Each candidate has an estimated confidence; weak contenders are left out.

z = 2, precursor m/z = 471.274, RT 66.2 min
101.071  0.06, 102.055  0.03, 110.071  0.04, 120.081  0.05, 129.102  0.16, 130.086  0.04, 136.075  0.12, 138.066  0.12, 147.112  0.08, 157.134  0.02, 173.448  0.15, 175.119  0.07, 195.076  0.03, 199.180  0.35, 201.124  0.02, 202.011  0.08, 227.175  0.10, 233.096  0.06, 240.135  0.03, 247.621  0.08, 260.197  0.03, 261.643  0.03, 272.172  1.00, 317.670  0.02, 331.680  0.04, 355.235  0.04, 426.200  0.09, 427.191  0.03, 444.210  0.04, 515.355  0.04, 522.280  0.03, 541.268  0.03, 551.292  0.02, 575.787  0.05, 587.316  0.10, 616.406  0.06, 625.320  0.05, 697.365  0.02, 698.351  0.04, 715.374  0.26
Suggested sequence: LIQSLDPR
Confidence: probable
Mods: none | Formula: C41H72N12O13 | Share of listed intensity explained: 57% | Backbone bonds with an ion: 4 of 7 | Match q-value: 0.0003 | Neutral mass: 940.533 Da | Residues whose order the peaks leave open: S4-D6
Ion assignments: 101.071 immonium Q; 175.119 y1; 199.180 a2; 201.124 SL internal; 227.175 b2; 272.172 y2; 355.235 b3; 444.210 QSLD internal; 587.316 y5; 697.365 y6-18; 698.351 y6-17; 715.374 y6

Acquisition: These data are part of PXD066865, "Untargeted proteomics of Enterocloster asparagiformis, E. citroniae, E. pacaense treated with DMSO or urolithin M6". Conditions of this sample: material: cell lysate; treatment: vehicle (DMSO); time: 4 h. Proteolytic enzyme: trypsin. Run on Orbitrap Fusion.